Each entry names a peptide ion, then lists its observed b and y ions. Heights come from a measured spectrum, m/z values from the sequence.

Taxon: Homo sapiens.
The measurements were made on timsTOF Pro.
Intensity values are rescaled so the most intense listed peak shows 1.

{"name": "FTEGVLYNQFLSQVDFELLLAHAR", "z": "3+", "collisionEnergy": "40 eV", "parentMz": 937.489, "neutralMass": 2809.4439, "peaks": [[246.156,0.43,"y2+"],[534.256,1.00,"b5+"],[567.336,0.77,"y5+"],[642.359,0.78,"y11++"],[680.420,0.55,"y6+"],[793.504,0.41,"y7+"],[810.403,0.38,"b7+"],[1001.031,0.76,"y17++"],[1052.505,0.67,"b9+"],[1082.563,0.89,"y18++"],[1312.657,0.20,"b11+"],[1498.801,0.47,"y13+"]]}

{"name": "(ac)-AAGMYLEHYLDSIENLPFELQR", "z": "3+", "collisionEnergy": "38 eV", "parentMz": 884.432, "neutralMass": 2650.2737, "peaks": [[303.178,0.39,"y2+"],[346.690,0.24,"y5++"],[373.154,0.18,"b4+"],[395.216,0.65,"y6++"],[416.262,0.32,"y3+"],[458.205,0.27,"b8++"],[508.780,0.43,"y8++"],[536.217,0.27,"b5+"],[539.737,0.20,"b9++"],[545.304,0.18,"y4+"],[573.301,0.29,"y9++"],[596.279,0.22,"b10++"],[629.843,0.27,"y10++"],[692.373,0.26,"y5+"],[697.308,0.27,"b12++"],[753.850,0.28,"b13++"],[778.344,0.36,"b7+"],[789.425,1.00,"y6+"],[818.372,0.29,"b14++"],[875.393,0.20,"b15++"],[902.509,0.21,"y7+"],[915.403,0.04,"b8+"],[931.935,0.82,"b16++"],[937.476,0.18,"y15++"],[980.461,0.10,"b17++"],[1016.552,0.07,"y8+"],[1058.539,0.08,"y17++"],[1118.517,0.06,"b19++"],[1140.071,0.21,"y18++"],[1145.595,0.25,"y9+"],[1191.550,0.13,"b10+"],[1258.679,0.38,"y10+"],[1306.577,0.14,"b11+"],[1345.711,0.23,"y11+"],[1393.609,0.20,"b12+"]]}

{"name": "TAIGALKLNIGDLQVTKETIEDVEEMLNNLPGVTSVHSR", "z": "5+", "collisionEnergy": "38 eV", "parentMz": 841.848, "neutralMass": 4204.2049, "peaks": [[393.217,0.29,"y7++"],[399.210,0.39,"y3+"],[414.235,0.38,"b5+"],[470.254,0.75,"y9++"],[526.796,0.68,"y10++"],[526.827,0.46,"b11++"],[584.340,0.69,"b12++"],[640.839,0.81,"y12++"],[655.414,0.52,"b7+"],[686.358,0.35,"y6+"],[697.381,0.51,"y13++"],[827.422,0.58,"y15++"],[842.448,0.53,"y8+"],[882.541,0.30,"b9+"],[891.944,0.35,"y16++"],[939.501,1.00,"y9+"],[941.478,0.69,"y17++"],[984.062,0.60,"b19++"],[1052.585,0.55,"y10+"],[1052.646,0.55,"b11+"],[1162.639,0.57,"b22++"],[1167.673,0.19,"b12+"],[1408.816,0.16,"b14+"]]}

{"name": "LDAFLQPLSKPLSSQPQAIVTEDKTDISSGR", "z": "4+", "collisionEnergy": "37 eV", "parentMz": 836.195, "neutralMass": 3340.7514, "peaks": [[300.155,0.63,"b3+"],[432.233,1.00,"y8++"],[447.224,0.57,"b4+"],[560.308,0.67,"b5+"],[654.326,0.48,"y12++"],[688.366,0.63,"b6+"],[735.363,0.32,"y7+"],[746.386,0.41,"y14++"],[858.942,0.59,"y16++"],[863.458,0.31,"y8+"],[1010.003,0.52,"y19++"],[1066.545,0.68,"y20++"],[1115.072,0.50,"y21++"],[1208.575,0.56,"y11+"],[1307.644,0.12,"y12+"]]}

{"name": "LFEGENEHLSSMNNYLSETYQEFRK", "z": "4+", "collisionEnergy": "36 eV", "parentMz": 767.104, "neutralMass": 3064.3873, "peaks": [[390.202,0.76,"b3+"],[435.727,0.95,"y6++"],[450.282,0.42,"y3+"],[576.266,0.65,"b5+"],[622.283,0.72,"b11++"],[650.830,0.84,"y10++"],[801.846,0.83,"b14++"],[846.405,1.00,"y13++"],[870.447,0.50,"y6+"],[955.441,0.85,"y15++"],[956.411,0.20,"b8+"],[971.495,0.27,"y7+"],[998.957,0.84,"y16++"],[1055.499,0.52,"y17++"],[1124.029,0.55,"y18++"],[1156.527,0.79,"b10+"],[1187.569,0.22,"y9+"],[1188.550,0.41,"y19++"],[1308.563,0.17,"b22++"]]}

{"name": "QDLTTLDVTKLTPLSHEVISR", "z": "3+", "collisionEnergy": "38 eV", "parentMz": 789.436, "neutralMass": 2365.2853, "peaks": [[244.093,0.94,"b2+"],[357.177,0.65,"b3+"],[370.706,0.48,"y6++"],[458.225,0.47,"b4+"],[474.303,0.56,"y4+"],[519.291,0.67,"y9++"],[559.272,0.46,"b5+"],[569.814,0.93,"y10++"],[603.346,0.49,"y5+"],[672.356,0.98,"b6+"],[690.404,0.95,"y12++"],[787.383,0.44,"b7+"],[790.462,0.94,"y14++"],[827.437,0.75,"y7+"],[847.975,0.87,"y15++"],[904.517,0.54,"y16++"],[940.521,0.93,"y8+"],[955.041,0.94,"y17++"],[987.499,0.53,"b9+"],[1005.565,1.00,"y18++"],[1037.574,0.45,"y9+"],[1062.107,0.76,"y19++"],[1119.621,0.80,"y20++"],[1329.726,0.71,"b12+"]]}

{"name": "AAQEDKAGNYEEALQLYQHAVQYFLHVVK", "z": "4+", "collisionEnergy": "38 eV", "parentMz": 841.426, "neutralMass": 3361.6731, "peaks": [[345.250,0.51,"y3+"],[443.207,0.65,"b9++"],[482.309,0.55,"y4+"],[515.210,0.38,"b5+"],[517.295,0.41,"y8++"],[524.738,0.48,"b10++"],[566.829,0.63,"y9++"],[589.260,0.79,"b11++"],[595.393,0.41,"y5+"],[643.305,0.60,"b6+"],[653.781,0.45,"b12++"],[689.299,0.44,"b13++"],[714.342,0.22,"b7+"],[771.363,0.38,"b8+"],[816.438,1.00,"y13++"],[872.980,0.44,"y14++"],[885.406,0.76,"b9+"],[905.524,0.50,"y7+"],[937.010,0.58,"y15++"],[993.552,0.71,"y16++"],[1029.070,0.77,"y17++"],[1048.469,0.21,"b10+"],[1116.022,0.63,"b20++"],[1132.651,0.31,"y9+"],[1158.113,0.55,"y19++"],[1203.688,0.32,"y10+"],[1340.747,0.37,"y11+"]]}